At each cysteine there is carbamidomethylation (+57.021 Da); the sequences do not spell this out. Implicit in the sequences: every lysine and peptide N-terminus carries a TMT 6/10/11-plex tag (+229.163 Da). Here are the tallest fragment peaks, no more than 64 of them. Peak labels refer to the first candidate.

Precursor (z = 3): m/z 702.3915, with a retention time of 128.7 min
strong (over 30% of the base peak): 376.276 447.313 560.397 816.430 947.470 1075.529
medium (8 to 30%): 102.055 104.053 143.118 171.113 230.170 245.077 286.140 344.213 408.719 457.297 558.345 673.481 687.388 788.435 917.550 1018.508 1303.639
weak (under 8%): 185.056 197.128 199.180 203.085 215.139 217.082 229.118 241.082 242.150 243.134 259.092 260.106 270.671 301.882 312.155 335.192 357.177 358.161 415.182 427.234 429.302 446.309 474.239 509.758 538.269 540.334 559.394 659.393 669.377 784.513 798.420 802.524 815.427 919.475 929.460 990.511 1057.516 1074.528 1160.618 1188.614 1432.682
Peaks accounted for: 102.06 imm. E; 104.05 imm. M; 143.12 int(GL-CO); 171.11 int(GL); 197.13 int(LT-H2O); 203.09 int(MA); 215.14 int(LT); 217.08 int(DE-CO); 229.12 int(LD); 230.17 whole tag; 241.08 int(EE-H2O); 242.15 int(AGL); 243.13 int(EI); 245.08 int(DE); 259.09 int(EE); 260.11 int(MAG); 286.14 int(GLD); 344.21 b(1); 357.18 int(AGLD); 358.16 int(LDE); 376.28 y(1); 415.18 int(GLDE); 429.30 a(2); 447.31 y(2); 457.30 b(2); 540.33 b(3)-H2O; 558.35 b(3); 560.40 y(3); 659.39 a(4); 669.38 b(4)-H2O; 673.48 y(4); 687.39 b(4); 784.51 y(5)-H2O; 788.44 a(5); 798.42 b(5)-H2O; 802.52 y(5); 816.43 b(5); 917.55 y(6); 919.48 a(6); 929.46 b(6)-H2O; 947.47 b(6); 990.51 a(7); 1018.51 b(7); 1057.52 b(8)-H2O; 1075.53 b(8); 1160.62 a(9); 1188.61 b(9); 1303.64 b(10); 1432.68 b(11)
Possible peptides:
* NLTEEMAGLDEIIAK 0.99
Modified residues: only the fixed ones; Molecular formula: C86[13C]8H159N19[15N]2O30S; Monoisotopic mass: 2104.1492 Da; Matched intensity: 93%; Cleavages seen: 14 of 14; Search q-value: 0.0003; Protein match: Myosin-6 (Myh6, Q02566); Residues the ladder does not order: none

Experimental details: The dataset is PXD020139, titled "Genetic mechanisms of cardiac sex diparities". The sample material stems from Mus musculus. The sample: material: heart; mixed conditions: sexes and strains or genotypes in one TMT set; fraction: 3. Proteins were subjected to digestion with trypsin. The instrument in this experiment was Q Exactive HF; ions were fragmented by HCD.